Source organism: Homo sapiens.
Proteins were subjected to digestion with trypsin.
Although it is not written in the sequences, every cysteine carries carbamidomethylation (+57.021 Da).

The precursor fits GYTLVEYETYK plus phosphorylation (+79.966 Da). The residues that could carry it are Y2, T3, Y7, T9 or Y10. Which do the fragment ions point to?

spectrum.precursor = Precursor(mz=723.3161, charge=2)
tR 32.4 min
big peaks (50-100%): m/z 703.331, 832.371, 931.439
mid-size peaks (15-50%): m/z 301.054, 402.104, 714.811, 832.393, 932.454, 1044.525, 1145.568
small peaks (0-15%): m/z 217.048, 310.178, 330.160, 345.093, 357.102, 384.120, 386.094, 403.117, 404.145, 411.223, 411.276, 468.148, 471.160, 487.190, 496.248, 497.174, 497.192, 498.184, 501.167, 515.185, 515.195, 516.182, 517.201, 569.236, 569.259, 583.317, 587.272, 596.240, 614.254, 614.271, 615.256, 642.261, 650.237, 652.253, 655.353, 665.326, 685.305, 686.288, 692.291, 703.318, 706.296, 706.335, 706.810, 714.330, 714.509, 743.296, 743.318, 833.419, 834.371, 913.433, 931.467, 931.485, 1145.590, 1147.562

GY[+79.9663]TLVEYETYK, with Y2 as the site. Putting the modification on Y2 matches b2 at 301.054 and y9 at 1145.568; putting it on T3 does not. Judged by y5 at 703.331, y6 at 832.371 and y7 at 931.439, the fit is to Y2 and not to Y7. y5 at 703.331, y6 at 832.371 and y7 at 931.439 will fit Y2 but will not fit T9.

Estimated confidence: 0.99
Matched peaks: 301.05 b2 | 310.18 y2 | 402.10 b3 | 411.22 y3 | 487.19 a4 | 497.17 b4-H2O | 515.19 b4 | 596.24 b5-H2O | 614.25 b5 | 686.29 y10-NH3^2+ | 703.33 y5 | 714.81 parent-NH3^2+ | 743.30 b6 | 832.37 y6 | 913.43 y7-H2O | 931.44 y7 | 1044.53 y8 | 1145.57 y9